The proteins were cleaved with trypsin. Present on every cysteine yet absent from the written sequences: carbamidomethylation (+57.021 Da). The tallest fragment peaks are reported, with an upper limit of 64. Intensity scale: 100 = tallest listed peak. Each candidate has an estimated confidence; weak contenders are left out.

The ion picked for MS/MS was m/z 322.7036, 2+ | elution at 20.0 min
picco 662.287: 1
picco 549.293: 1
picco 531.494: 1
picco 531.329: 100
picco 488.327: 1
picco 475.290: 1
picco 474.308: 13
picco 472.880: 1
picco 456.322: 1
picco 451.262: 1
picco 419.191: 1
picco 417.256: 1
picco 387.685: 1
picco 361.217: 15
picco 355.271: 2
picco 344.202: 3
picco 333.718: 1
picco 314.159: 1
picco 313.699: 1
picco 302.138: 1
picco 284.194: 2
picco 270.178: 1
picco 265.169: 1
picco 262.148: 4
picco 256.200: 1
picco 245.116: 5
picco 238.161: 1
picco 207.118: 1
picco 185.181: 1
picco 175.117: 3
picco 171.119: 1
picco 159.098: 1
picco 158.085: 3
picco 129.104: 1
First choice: LGLVSVG [0.95]
Mods: none; Elemental formula: C29H53N7O9; Theoretical neutral mass: 643.3905 Da; Mass error: +3.4 ppm; Intensity explained: 78%; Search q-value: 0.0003
Peaks accounted for:
picco 662.287: 1 = ?
picco 549.293: 1 = ?
picco 531.494: 1 = ?
picco 531.329: 100 = y6
picco 488.327: 1 = ?
picco 475.290: 1 = ?
picco 474.308: 13 = y5
picco 472.880: 1 = ?
picco 456.322: 1 = ?
picco 451.262: 1 = ?
picco 419.191: 1 = ?
picco 417.256: 1 = ?
picco 387.685: 1 = ?
picco 361.217: 15 = y4
picco 355.271: 2 = ?
picco 344.202: 3 = ?
picco 333.718: 1 = ?
picco 314.159: 1 = ?
picco 313.699: 1 = parent-H2O++
picco 302.138: 1 = ?
picco 284.194: 2 = ?
picco 270.178: 1 = ?
picco 265.169: 1 = ?
picco 262.148: 4 = y3
picco 256.200: 1 = ?
picco 245.116: 5 = ?
picco 238.161: 1 = ?
picco 207.118: 1 = ?
picco 185.181: 1 = ?
picco 175.117: 3 = y2
picco 171.119: 1 = b2
picco 159.098: 1 = ?
picco 158.085: 3 = ?
picco 129.104: 1 = ?